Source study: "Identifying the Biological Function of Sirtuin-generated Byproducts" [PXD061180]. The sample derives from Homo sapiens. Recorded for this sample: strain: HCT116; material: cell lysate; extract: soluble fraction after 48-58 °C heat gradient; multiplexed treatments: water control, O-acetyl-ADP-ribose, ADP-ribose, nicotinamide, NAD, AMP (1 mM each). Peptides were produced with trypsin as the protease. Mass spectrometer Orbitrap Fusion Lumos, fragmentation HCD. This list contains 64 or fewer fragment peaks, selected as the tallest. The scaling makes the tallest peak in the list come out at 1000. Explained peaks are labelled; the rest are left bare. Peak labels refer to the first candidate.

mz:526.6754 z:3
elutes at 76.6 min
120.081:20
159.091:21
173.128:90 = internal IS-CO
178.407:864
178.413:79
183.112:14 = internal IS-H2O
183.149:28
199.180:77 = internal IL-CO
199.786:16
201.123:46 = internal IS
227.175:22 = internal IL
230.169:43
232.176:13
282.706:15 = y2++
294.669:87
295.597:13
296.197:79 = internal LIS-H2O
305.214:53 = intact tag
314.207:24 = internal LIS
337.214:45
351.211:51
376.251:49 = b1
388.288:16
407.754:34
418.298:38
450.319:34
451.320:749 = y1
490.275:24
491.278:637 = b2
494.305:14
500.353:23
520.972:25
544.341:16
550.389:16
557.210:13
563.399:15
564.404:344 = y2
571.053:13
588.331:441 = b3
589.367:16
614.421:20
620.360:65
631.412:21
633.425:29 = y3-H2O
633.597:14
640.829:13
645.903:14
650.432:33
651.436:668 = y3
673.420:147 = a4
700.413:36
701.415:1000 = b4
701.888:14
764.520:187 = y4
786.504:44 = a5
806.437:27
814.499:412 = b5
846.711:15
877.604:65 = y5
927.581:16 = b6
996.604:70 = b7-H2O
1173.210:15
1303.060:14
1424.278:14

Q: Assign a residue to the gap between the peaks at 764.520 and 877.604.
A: gap=113.084; residue=leucine or isoleucine (L/I); residue mass=113.084

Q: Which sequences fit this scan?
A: [+304.2071]-ADPILISLK[+304.2071]
Match probability: 99%